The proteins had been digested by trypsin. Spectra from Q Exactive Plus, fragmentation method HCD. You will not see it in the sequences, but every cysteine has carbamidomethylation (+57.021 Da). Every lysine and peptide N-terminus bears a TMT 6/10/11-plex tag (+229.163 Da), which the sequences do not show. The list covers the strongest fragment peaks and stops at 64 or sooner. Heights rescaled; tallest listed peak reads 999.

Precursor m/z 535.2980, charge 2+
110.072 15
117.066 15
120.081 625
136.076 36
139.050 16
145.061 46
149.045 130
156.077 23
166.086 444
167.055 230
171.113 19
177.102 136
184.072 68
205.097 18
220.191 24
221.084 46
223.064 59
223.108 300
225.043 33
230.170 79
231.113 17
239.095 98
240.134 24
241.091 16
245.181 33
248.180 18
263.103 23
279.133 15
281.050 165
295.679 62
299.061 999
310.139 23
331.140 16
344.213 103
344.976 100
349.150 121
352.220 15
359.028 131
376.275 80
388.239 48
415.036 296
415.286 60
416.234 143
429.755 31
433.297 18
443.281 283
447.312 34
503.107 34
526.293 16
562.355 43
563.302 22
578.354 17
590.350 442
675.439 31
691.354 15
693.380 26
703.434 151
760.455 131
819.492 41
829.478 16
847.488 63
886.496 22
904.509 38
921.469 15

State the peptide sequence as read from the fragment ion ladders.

Given a precursor m/z of 535.2980 and a charge of 2+, the neutral mass equals 1068.581 Da.

y ladder, read from the C-terminal end, beginning with water plus a proton (19.018):
y1 166.086: +147.068 = F
y2 223.108: +57.022 = G
y3 310.139: +87.031 = S
Step from the last y ion to MH+: 759.45 = an unresolved gap

b series, read from the N-terminus, starting from a proton (1.007):
b1 344.213: +343.206 = N with the terminal +229.16
b2 443.281: +99.068 = V
b3 590.350: +147.069 = F
b4 703.434: +113.084 = L/I
b5 760.455: +57.021 = G
b6 847.488: +87.033 = S
b7 904.509: +57.021 = G
How far from the last b ion to MH+ minus water? 147.07 = F

Result: NVFLGSGF, 1068.581 Da (calculated). The ladders do not distinguish L from I.

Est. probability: 0.99
Marked peaks: int(GS-CO) 117.07 | Imm-F 120.08 | int(GS) 145.06 | y1 166.09 | int(LG) 171.11 | y2-H2O 205.10 | y2 223.11 | cleaved tag 230.17 | y3 310.14 | b1 344.21 | y4-H2O 349.15 | a2 415.29 | b2 443.28 | p-H2O 2+ 526.29 | a3 562.36 | b3 590.35 | a4 675.44 | b4 703.43 | b5 760.46 | a6 819.49 | b6-H2O 829.48 | b6 847.49 | b7-H2O 886.50 | b7 904.51